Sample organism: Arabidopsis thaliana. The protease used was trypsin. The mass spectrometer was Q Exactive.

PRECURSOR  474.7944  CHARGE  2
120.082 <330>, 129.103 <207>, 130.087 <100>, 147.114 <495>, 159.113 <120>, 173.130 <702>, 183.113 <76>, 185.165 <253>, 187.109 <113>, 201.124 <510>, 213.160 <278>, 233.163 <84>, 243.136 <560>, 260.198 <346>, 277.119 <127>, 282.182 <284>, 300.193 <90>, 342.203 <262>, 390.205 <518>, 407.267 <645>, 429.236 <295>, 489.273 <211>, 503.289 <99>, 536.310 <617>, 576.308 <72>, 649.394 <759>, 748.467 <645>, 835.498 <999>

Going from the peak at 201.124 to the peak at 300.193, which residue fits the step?
Gap: 99.069 | Match: valine (V) | Residue mass: 99.068

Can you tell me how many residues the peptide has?
8 residues.

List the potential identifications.
  LSVLEFLK | near certain, 99%

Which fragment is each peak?
y1 147.114
y2 260.198
y3 407.267
y4 536.310
y5 649.394
y6 748.467
y7 835.498
b2 201.124
b3 300.193
y1-H2O 129.103
y1-NH3 130.087
b2-H2O 183.113
b3-H2O 282.182
a2 173.130
int. SV-CO 159.113
int. VL-CO 185.165
int. SV 187.109
int. VL 213.160
int. LE 243.136
int. EF 277.119
int. VLE 342.203
int. LEF 390.205
int. SVLE 429.236
int. VLEF 489.273
int. LEFL 503.289
imm(F) 120.082